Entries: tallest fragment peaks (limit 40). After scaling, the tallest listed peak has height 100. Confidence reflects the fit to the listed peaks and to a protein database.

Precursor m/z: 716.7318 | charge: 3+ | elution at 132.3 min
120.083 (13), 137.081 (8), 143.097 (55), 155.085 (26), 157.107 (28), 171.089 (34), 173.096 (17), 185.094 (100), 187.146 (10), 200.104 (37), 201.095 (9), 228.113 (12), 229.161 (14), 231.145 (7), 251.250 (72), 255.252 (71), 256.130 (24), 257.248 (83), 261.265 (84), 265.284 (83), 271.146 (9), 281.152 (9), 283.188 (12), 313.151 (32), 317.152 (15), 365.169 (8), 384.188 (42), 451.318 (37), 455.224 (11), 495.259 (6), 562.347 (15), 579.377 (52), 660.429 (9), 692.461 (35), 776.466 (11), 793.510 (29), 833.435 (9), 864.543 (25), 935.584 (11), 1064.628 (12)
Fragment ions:
185.09 → b(2)
200.10 → int. AAG
256.13 → b(3)
313.15 → b(4)
384.19 → b(5)
451.32 → y(1)
455.22 → b(6)
562.35 → y(2)-NH3
579.38 → y(2)
692.46 → y(3)
793.51 → y(4)
864.54 → y(5)
935.58 → y(6)
1064.63 → y(7)
Ranking:
- [Acetyl]-AAAGAALGTSTGLEAATLQK[TMTpro] - very high
PTMs: acetylation on the N-terminus and a TMTpro tag on K20
Elemental formula: C86[13C]7H159N23[15N]2O32
Monoisotopic mass: 2147.1759 Da
Mass error: -1.1 ppm
Explained intensity: 39%
Cleavages seen: 12 of 19
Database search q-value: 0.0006
From protein: Mitotic spindle organizing protein 2 (Mzt2b, G3IB49)
Residues: 2-21
Organism: Cricetulus griseus
Measured neutral mass: 2147.174 Da

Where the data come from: Taxonomy: Cricetulus griseus. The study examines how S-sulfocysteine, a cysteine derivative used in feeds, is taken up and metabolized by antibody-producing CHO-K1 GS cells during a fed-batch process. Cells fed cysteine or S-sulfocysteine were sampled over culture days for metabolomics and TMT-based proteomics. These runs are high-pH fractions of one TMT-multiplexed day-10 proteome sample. Sample details: run type: fraction series; strain: CHO-K1 GS; material: cells; extract: tryptic peptides, high pH reversed-phase fraction; fraction: fraction 2. Digestion of the proteins employed trypsin. Acquired on timsTOF Pro.